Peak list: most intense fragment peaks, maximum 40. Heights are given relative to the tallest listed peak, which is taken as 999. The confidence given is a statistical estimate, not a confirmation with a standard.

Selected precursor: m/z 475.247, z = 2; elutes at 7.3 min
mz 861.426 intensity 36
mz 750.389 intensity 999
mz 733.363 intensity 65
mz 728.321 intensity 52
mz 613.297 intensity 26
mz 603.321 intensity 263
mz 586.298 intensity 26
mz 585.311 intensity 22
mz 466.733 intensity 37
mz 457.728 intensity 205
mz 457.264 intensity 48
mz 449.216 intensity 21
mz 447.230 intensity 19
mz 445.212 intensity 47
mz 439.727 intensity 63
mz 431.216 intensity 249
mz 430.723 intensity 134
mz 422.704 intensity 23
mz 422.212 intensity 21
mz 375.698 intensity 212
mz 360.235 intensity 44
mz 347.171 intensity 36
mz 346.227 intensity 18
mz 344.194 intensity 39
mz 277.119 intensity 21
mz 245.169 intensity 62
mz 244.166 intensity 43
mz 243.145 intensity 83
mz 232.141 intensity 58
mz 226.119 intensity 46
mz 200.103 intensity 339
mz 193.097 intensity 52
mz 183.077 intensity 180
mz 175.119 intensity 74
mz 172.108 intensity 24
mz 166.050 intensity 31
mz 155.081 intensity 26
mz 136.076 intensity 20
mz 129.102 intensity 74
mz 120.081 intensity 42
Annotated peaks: 175.119: y1, 232.141: y2, 360.235: y3, 603.321: y5, 750.389: y6, 375.698: y6(2+), 439.727: y7(2+), 200.103: b2, 347.171: b3, 585.311: y5-18, 586.298: y5-17, 733.363: y6-17, 861.426: y7-17, 430.723: y7-18(2+), 431.216: y7-17(2+), 183.077: b2-17, 172.108: a2, 466.733: precursor-17(2+), 243.145: int NK, 277.119: int FE, 120.081: Imm-F
Shortlist:
* AQFENKGR	secure, 99%
Theoretical neutral mass: 948.4777 Da | Source protein: Phosphoribosylaminoimidazole-succinocarboxamide synthase (purC, B2UP00) | Precursor neutral mass: 948.479 Da | Residues whose order the peaks leave open: E4-N5

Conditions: Taxonomy: Akkermansia muciniphila ATCC BAA-835. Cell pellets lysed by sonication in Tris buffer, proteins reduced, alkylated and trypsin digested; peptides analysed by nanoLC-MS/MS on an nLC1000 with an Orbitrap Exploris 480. Experimental condition: strain: MucT (ATCC BAA-835); material: cells; medium: basal medium; treatment: vehicle control; time: 12 h. Protease: trypsin. The fragmentation method was HCD, and the measurements were made on Orbitrap Exploris 480.